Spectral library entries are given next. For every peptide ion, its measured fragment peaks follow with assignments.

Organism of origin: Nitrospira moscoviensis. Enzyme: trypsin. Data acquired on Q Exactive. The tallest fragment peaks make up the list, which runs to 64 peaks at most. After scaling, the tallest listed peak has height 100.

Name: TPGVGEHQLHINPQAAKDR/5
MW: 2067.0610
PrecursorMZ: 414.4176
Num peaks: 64
143.12 31
147.11 17
153.10 9
155.08 19
171.11 48 a2+
173.09 7
175.12 56 y1+
181.06 33
181.10 11 b2-H2O+
199.11 10 b2+
208.61 11
223.11 42
226.12 19
226.15 8
238.08 7
238.12 11 b3-H2O+
248.05 10
249.16 10
262.14 13
270.11 20
272.16 8
278.18 43
288.12 7
290.14 13 y2+
297.65 8
319.16 17
319.70 17
328.71 7
344.98 19
355.22 13
375.70 10
387.27 13
393.22 30 y7++
394.87 7
395.16 8
395.20 10
404.75 6
416.21 100
418.24 14 y3+
434.24 14
452.75 32
458.30 21
464.24 15
465.24 7
466.23 10
478.24 17
489.28 26 y4+
509.30 10
543.28 9 y5-NH3+
555.36 55
557.36 10
560.31 31 y5+
563.28 9
565.30 18
579.31 23
591.30 9
591.80 16
620.30 10
656.41 24
688.37 10 y6+
727.44 9
785.42 19 y7+
818.41 7
899.47 7 y8+
Reliability: almost certain, 99%